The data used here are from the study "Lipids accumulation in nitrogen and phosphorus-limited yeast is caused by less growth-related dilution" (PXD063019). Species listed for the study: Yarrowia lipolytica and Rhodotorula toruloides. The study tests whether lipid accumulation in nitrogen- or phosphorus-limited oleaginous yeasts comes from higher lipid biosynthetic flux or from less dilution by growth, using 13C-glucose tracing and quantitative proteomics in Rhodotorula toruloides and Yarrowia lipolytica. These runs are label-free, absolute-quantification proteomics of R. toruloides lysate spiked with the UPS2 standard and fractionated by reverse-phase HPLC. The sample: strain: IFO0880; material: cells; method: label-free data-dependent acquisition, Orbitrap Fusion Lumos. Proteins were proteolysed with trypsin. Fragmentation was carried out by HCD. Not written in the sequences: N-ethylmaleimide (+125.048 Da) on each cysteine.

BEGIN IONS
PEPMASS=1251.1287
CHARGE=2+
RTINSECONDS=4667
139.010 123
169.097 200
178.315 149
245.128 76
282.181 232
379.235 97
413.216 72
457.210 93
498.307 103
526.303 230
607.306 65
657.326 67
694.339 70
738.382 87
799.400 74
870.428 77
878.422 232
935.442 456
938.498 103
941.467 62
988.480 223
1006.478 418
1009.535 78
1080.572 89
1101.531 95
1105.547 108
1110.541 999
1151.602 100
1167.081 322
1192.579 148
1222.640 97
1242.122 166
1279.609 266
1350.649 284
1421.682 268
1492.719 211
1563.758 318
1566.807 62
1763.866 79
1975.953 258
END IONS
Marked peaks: y6 (607.306), y7 (694.339), y9 (878.422), y10 (935.442), y11 (1006.478), y12 (1105.547), y13 (1192.579), y14 (1279.609), y15 (1350.649), y16 (1421.682), y17 (1492.719), y18 (1563.758), y20 (1763.866), y22 (1975.953), y22^2 (988.480), y24^2 (1110.541), y25^2 (1167.081), b2 (169.097), b3 (282.181), b4 (379.235), b5 (526.303), b7 (738.382), b9 (938.498), b10 (1009.535), b11 (1080.572), b12 (1151.602), b13 (1222.640), b17 (1566.807), y24-18^2 (1101.531), a5 (498.307), precursor-18^2 (1242.122), internal PF (245.128), internal PFPD (457.210), internal PFPDTV (657.326)
Hits:
1) PALPFPDTVAAAASSVAGPSSGSSTQK, firm
Mods: none; Calculated monoisotopic mass: 2500.2445 Da; Error: -0.7 ppm; Source protein: Alpha-aminoadipate reductase (FGENESH: predicted gene_10.165, A0A0K3CL97); Location: 937-963; Observed mass: 2500.243 Da; Stretches of unproven order: P1-A2, P6-D7, T8-V9, P19-S20, G22-K27